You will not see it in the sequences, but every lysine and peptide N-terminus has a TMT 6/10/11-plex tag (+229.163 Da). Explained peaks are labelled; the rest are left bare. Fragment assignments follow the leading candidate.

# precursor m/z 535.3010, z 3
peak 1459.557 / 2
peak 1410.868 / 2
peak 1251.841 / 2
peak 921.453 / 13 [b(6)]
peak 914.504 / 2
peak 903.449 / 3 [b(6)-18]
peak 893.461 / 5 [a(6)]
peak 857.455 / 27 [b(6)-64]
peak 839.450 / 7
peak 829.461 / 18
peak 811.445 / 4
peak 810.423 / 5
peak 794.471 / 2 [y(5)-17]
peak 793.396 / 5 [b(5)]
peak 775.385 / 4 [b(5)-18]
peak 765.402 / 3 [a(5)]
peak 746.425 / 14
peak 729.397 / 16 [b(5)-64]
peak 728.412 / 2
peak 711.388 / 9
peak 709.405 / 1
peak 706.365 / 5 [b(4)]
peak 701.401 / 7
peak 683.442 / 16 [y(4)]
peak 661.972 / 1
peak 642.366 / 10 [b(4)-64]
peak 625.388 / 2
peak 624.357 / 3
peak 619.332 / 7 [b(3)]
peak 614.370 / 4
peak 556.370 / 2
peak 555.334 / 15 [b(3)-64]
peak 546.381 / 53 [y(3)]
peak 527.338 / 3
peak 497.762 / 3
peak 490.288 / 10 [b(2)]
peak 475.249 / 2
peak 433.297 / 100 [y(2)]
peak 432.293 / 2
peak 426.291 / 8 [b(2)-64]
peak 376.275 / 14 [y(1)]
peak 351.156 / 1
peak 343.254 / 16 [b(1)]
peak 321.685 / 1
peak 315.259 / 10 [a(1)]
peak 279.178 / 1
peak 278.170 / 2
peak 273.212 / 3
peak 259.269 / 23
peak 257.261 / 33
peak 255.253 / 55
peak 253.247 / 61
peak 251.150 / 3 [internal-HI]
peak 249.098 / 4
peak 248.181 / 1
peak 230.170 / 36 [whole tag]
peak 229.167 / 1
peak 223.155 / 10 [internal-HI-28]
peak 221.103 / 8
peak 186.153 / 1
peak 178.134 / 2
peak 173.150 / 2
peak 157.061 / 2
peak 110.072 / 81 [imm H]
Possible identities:
  LM(ox)ESSQHIGK (0.99)
Modifications: oxidation on M2
Calculated mass: 1602.8805 Da
Intensity explained: 61%
Backbone bonds with an ion: 9 of 9
Observed mass: 1602.881 Da
Order not shown by the fragments: none

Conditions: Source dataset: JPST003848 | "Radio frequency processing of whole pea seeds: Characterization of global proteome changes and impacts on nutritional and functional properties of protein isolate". organism=Lathyrus oleraceus subsp. oleraceus. Sample conditions: material: seed protein isolate. Proteins were cut into peptides with trypsin. The instrument in this experiment was Q Exactive.